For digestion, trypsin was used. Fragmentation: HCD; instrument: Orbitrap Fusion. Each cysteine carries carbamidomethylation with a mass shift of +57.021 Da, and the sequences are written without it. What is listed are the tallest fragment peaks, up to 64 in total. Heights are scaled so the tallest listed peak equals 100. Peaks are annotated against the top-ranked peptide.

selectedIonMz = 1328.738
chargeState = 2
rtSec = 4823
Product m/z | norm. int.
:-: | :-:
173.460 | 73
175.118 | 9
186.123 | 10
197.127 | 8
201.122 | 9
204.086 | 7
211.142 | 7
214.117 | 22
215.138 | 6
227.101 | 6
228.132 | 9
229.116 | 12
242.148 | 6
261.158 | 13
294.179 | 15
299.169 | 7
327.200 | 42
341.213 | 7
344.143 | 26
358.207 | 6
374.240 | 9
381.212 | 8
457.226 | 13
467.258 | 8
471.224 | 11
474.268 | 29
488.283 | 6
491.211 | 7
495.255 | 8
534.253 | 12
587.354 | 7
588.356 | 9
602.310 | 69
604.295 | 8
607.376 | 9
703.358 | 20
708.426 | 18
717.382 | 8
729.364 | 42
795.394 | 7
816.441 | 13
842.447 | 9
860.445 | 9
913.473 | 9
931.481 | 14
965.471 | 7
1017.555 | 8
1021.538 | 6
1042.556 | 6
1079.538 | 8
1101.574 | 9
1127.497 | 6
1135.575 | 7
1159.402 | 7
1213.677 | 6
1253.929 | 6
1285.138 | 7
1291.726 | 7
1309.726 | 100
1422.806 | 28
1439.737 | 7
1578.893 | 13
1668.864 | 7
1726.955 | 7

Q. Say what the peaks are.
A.
602.310  y5
703.358  y6
816.441  y7
1309.726  y12
1422.806  y13
1578.893  y15
214.117  b2
327.200  b3
474.268  b4
587.354  b5
860.445  b8
931.481  b9
1135.575  b11
358.207  y3-H2O
1291.726  y12-H2O
913.473  b9-H2O
186.123  a2
197.127  int PV
201.122  int LS
211.142  int LP
215.138  int LT
227.101  int PE
261.158  int IF
294.179  int PPV
374.240  int IFL
381.212  int PPVS
607.376  int PPVSIL

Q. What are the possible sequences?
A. {"NVIFLSADAFGVLPPVSILTPEQTK": 0.99}

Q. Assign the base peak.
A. The peak at m/z 1309.726 comes from y12, that is, the last 12 residues (PPVSILTPEQTK), charge 1+.